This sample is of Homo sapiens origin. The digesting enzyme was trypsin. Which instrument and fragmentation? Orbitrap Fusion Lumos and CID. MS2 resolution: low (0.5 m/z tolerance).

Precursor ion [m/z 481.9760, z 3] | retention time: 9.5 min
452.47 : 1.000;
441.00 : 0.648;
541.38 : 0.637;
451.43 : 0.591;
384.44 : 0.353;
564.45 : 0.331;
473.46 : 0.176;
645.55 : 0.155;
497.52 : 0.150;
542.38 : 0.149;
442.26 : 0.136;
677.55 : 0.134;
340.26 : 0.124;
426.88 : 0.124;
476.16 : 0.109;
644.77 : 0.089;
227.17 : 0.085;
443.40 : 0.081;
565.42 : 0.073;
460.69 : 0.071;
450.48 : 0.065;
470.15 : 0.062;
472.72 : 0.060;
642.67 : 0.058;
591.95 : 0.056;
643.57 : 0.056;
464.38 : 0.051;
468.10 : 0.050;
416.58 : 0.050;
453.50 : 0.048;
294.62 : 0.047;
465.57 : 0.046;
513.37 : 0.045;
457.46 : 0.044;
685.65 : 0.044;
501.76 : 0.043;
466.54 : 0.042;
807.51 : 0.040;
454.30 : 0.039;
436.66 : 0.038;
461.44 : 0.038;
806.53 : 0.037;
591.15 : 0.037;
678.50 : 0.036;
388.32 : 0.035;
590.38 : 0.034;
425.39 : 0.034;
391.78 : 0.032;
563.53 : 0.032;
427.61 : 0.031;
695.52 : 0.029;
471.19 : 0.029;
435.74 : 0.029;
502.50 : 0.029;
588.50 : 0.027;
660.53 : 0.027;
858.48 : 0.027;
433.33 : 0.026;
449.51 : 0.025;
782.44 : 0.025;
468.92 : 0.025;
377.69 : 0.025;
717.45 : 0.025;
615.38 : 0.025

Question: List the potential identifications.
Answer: (tmtpro)-HVPELIK(tmtpro)
P(correct): 99%

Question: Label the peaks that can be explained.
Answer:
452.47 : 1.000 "y5^2";
441.00 : 0.648 "b5^2";
541.38 : 0.637 "b2";
451.43 : 0.591 "y1";
384.44 : 0.353 "b4^2";
564.45 : 0.331 "y2";
473.46 : 0.176 "?";
645.55 : 0.155 "?";
497.52 : 0.150 "b6^2";
542.38 : 0.149 "b2 M+1";
442.26 : 0.136 "b1";
677.55 : 0.134 "y3";
340.26 : 0.124 "?";
426.88 : 0.124 "?";
476.16 : 0.109 "precursor-H2O^3";
644.77 : 0.089 "?";
227.17 : 0.085 "?";
443.40 : 0.081 "?";
565.42 : 0.073 "y2 M+1";
460.69 : 0.071 "?";
450.48 : 0.065 "?";
470.15 : 0.062 "?";
472.72 : 0.060 "?";
642.67 : 0.058 "?";
591.95 : 0.056 "?";
643.57 : 0.056 "?";
464.38 : 0.051 "?";
468.10 : 0.050 "?";
416.58 : 0.050 "?";
453.50 : 0.048 "?";
294.62 : 0.047 "?";
465.57 : 0.046 "?";
513.37 : 0.045 "a2";
457.46 : 0.044 "?";
685.65 : 0.044 "?";
501.76 : 0.043 "?";
466.54 : 0.042 "?";
807.51 : 0.040 "?";
454.30 : 0.039 "?";
436.66 : 0.038 "?";
461.44 : 0.038 "?";
806.53 : 0.037 "y4";
591.15 : 0.037 "?";
678.50 : 0.036 "y3 M+1";
388.32 : 0.035 "?";
590.38 : 0.034 "?";
425.39 : 0.034 "?";
391.78 : 0.032 "?";
563.53 : 0.032 "?";
427.61 : 0.031 "?";
695.52 : 0.029 "?";
471.19 : 0.029 "?";
435.74 : 0.029 "?";
502.50 : 0.029 "?";
588.50 : 0.027 "?";
660.53 : 0.027 "y3-NH3";
858.48 : 0.027 "?";
433.33 : 0.026 "y1-H2O";
449.51 : 0.025 "?";
782.44 : 0.025 "?";
468.92 : 0.025 "?";
377.69 : 0.025 "?";
717.45 : 0.025 "?";
615.38 : 0.025 "?"

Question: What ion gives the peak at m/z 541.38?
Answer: The peak at m/z 541.38 comes from b2, that is, the first 2 residues (HV), charge 1+.

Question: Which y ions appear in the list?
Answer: y1, y2, y3, y4 and y5.